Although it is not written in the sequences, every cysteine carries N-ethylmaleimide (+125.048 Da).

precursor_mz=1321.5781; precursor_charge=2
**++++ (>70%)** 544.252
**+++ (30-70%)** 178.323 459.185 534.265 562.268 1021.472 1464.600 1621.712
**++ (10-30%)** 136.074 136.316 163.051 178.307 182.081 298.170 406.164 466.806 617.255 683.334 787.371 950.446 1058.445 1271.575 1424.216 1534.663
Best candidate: GVGAGGYPQYASYGQQQGQQSAYGGY
Confidence: 90%
PTMs: none
Precursor mass error: -2.0 ppm
Peak assignments: [(136.074, "immonium Y"), (182.081, "y(1)"), (459.185, "y(4)"), (534.265, "a(7)"), (544.252, "b(7)-H2O"), (562.268, "b(7)"), (617.255, "y(6)"), (787.371, "b(9)"), (950.446, "b(10)"), (1021.472, "b(11)"), (1058.445, "y(10)"), (1271.575, "b(13)"), (1534.663, "y(14)"), (1621.712, "y(15)")]

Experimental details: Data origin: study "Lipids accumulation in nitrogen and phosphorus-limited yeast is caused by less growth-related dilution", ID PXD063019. The study covers Yarrowia lipolytica and Rhodotorula toruloides. Recorded for this sample: strain: IFO0880; material: cells; method: label-free data-dependent acquisition, Orbitrap Fusion Lumos. For digestion, trypsin was used. The method of fragmentation was HCD.